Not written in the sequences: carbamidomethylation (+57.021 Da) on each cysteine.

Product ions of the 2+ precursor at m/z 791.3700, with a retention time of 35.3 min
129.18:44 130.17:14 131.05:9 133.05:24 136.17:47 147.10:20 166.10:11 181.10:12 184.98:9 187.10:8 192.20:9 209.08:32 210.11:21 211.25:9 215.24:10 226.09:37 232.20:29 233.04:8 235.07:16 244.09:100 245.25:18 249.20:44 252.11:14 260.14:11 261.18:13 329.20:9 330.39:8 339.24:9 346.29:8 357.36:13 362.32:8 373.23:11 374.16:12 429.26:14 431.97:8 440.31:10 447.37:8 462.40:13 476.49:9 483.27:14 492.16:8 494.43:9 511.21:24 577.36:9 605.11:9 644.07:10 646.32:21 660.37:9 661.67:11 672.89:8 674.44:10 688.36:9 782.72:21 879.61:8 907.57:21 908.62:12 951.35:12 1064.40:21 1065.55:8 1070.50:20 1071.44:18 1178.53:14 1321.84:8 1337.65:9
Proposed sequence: ENCNGKM(ox)ATLSVGGK
Conf.: 90%
Could also be: CVNHYGGYLCLPK picked at isotope +1, probability 5%
Mods: oxidation on M7 | Calculated mass: 1580.7287 Da | Precursor error: -2.0 ppm | Share of listed intensity explained: 26% | Bond coverage: 6 of 14 | Source protein: Large ribosomal subunit protein uL3m (MRPL3, P09001) | Position in protein: 136-150 | Order not fixed by the main ion series: E1-N2, N4-K6, M7-L10, S11-V12
Fragment annotation for the first candidate: 129.18 (y1-H2O), 147.10 (y1), 187.10 (y2-NH3), 226.09 (b2-H2O), 244.09 (b2), 261.18 (y3), 429.26 (y5-H2O), 440.31 (y9 2+), 447.37 (y5), 1178.53 (y12)

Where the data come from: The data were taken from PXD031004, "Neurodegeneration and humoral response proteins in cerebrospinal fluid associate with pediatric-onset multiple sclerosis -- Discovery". The origin of the sample is Homo sapiens. The sample: material: cerebrospinal fluid; time: first demyelinating attack. Proteins were digested with trypsin. The mass spectrometer used for acquisition was Orbitrap Fusion. Fragment m/z values are accurate only to about 0.5.